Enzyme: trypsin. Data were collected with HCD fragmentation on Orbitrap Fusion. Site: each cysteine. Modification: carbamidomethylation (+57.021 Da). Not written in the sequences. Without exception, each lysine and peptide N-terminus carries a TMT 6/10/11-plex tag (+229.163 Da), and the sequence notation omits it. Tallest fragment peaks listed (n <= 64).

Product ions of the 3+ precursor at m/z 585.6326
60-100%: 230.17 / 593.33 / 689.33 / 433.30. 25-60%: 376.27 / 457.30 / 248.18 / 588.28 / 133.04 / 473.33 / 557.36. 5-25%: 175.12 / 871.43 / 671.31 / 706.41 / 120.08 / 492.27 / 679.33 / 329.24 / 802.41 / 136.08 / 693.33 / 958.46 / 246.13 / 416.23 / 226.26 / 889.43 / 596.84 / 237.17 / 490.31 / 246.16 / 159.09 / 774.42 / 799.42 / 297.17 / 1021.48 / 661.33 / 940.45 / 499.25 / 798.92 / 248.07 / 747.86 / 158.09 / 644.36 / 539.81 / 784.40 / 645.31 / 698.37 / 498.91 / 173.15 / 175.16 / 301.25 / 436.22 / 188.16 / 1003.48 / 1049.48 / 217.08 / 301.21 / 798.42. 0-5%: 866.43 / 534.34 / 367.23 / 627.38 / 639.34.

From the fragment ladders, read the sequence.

The precursor has m/z 585.6326 and charge 3+, which gives a neutral mass of 1753.876 Da.

Here is the y series, read from the C-terminus and starting from water plus a proton (19.018):
y1 376.27: +357.25 = K(+229.16)
y2 433.30: +57.03 = G
y3 593.33: +160.03 = C(+57.02)
y4 706.41: +113.08 = L/I
y5 866.43: +160.02 = C(+57.02)
Last y -> MH+ (whole peptide): 888.45 = an unassigned stretch

b series, N-terminal end first, starting from the mass of a proton (1.007):
b1 301.21: +300.20 = A with the terminal +229.16
b2 416.23: +115.02 = D
b4 588.28: +172.05 = tentatively D + G, order unknown
b5 689.33: +101.05 = T
b6 802.41: +113.08 = L/I
b7 889.43: +87.02 = S
b8 1049.48: +160.05 = C(+57.02)

These steps get as far as AD[172.05 Da]TLSCLCGK, leaving the gaps open. Mass does not tell L from I, so L stands for either.

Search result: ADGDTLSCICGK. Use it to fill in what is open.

172.05 Da is GD, whose residues add up to 172.048.
Peptide mass: 1753.874 Da (calculated).

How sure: 99%
Matched peaks: intact tag at 230.17; y3 at 593.33; b5 at 689.33; y2 at 433.30; y1 at 376.27; b4 at 588.28; imm(C(cam)) at 133.04; b7-H2O at 871.43; b5-H2O at 671.31; y4 at 706.41; b6 at 802.41; b2 at 416.23; b7 at 889.43; a6 at 774.42; y3²⁺ at 297.17; a8 at 1021.48; y10-H2O²⁺ at 661.33; int(SC) at 248.07; b6-H2O at 784.40; b8 at 1049.48; int(DT) at 217.08; b1 at 301.21; y5 at 866.43